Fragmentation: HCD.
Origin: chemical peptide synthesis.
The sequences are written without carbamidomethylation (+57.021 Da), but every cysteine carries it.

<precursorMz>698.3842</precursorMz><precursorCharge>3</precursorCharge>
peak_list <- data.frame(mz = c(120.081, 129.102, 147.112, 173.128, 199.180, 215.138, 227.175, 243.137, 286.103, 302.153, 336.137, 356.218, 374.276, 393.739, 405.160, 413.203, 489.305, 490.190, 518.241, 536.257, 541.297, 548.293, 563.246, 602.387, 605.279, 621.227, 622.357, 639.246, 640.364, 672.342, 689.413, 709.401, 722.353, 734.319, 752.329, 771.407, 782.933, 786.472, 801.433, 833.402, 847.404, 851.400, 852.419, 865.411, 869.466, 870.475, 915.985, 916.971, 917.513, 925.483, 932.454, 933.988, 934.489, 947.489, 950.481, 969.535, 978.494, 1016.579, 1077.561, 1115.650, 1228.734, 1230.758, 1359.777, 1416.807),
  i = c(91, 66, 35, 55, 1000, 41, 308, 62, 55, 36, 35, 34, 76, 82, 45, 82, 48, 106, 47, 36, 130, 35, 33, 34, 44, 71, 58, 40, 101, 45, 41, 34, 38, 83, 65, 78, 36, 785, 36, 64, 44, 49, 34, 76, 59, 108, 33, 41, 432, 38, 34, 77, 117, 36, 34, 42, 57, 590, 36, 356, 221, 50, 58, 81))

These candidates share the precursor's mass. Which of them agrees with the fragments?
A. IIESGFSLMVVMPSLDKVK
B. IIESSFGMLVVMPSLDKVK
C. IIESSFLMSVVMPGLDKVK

B fits best. Matched b and y ion counts: 17 for A, 20 for B and 9 for C.

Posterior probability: 0.99
What each peak is:
mz,ion
147.112,y1
374.276,y3
489.305,y4
602.387,y5
689.413,y6
786.472,y7
393.739,y7++
917.513,y8
1016.579,y9
1115.650,y10
1228.734,y11
1359.777,y12
1416.807,y13
869.466,y16++
933.988,y17++
227.175,b2
356.218,b3
865.411,b8
978.494,b9
1077.561,b10
129.102,y1-H2O
925.483,y17-NH3++
847.404,b8-H2O
199.180,a2
302.153,int(GML)
336.137,int(FGM)
413.203,int(PSLD)
541.297,int(PSLDK)
640.364,int(PSLDKV)
120.081,imm. F
934.489,y17++ iso1